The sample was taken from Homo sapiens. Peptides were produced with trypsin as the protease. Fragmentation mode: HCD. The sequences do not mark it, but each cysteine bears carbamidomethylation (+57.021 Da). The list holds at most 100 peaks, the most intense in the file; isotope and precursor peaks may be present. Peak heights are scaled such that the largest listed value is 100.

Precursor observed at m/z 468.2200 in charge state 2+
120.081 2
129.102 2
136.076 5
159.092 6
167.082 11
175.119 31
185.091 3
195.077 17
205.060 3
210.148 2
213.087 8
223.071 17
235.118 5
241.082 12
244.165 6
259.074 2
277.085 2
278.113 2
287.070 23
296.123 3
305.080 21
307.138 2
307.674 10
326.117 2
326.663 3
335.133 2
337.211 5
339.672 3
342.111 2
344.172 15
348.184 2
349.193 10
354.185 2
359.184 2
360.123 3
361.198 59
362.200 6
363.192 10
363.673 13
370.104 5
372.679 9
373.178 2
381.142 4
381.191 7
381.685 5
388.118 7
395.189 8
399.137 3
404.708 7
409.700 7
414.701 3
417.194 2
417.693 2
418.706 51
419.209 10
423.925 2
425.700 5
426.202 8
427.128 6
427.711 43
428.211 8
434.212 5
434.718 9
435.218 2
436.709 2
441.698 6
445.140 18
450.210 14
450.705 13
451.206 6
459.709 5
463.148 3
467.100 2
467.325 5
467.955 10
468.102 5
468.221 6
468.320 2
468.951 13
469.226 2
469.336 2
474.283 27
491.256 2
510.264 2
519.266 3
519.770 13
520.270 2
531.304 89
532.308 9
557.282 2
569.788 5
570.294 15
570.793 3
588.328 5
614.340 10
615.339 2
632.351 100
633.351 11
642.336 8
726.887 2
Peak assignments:
175.119 y1 +R
361.198 y2 +W
474.283 y3 +I
531.304 y4 +G
632.351 y5 +T
344.172 y2-NH3
614.340 y5-H2O
307.674 y5-H2O 2+
459.709 parent-NH3 2+
468.221 parent 2+
159.092 W immonium
362.200 y2 isotope
532.308 y4 isotope
615.339 y5-H2O isotope
633.351 y5 isotope
Top candidate: [+43.0058]-EMTGIWR, 45%; alternatively [+43.0058]-EMTGLWR, 45%
The sequence fits with Ile and with Leu.
Precursor neutral mass: 934.425 Da